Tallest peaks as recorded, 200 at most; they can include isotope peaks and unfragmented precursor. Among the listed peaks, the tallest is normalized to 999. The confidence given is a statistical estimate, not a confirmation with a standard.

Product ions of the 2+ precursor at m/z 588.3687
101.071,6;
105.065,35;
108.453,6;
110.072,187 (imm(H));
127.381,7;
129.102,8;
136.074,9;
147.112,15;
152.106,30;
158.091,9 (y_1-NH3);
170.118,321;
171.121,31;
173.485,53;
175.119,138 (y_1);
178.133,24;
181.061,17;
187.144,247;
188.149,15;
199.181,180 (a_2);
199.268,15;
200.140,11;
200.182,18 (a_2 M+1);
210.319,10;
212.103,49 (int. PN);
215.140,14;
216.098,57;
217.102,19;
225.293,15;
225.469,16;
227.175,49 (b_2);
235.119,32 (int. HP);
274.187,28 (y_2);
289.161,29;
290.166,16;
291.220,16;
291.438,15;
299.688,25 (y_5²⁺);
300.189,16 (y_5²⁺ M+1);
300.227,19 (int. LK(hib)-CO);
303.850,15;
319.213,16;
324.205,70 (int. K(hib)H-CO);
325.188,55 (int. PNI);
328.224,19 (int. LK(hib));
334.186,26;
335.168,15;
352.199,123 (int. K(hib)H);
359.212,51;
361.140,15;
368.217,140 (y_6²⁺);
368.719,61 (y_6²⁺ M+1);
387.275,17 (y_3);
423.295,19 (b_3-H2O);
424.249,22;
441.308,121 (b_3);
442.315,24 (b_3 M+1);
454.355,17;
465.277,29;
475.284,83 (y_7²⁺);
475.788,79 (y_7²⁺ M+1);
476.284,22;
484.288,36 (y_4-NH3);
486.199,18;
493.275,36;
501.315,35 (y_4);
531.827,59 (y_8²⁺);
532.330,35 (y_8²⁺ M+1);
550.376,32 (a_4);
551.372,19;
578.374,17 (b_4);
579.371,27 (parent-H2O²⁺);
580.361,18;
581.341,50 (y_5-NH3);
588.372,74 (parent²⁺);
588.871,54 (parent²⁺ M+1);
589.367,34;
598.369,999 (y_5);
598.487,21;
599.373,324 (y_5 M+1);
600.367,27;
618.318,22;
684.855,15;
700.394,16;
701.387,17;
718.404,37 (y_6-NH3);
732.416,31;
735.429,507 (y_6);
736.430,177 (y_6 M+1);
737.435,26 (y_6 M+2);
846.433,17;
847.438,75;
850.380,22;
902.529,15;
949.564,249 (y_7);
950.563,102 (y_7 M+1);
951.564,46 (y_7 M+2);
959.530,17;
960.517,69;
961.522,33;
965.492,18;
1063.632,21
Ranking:
* LLK(hib)HPNIVR (90%)
Formula: C54H94N16O13
Theoretical neutral mass: 1174.7186 Da
Error: +3.6 ppm
Share of listed intensity explained: 71%
Cleavages seen: 8 of 8
Precursor neutral mass: 1174.723 Da

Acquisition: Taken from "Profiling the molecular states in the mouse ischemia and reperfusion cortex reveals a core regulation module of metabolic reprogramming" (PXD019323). The sample is from Mus musculus. Digestion was done with trypsin. Instrument and fragmentation method: Q Exactive Plus, HCD.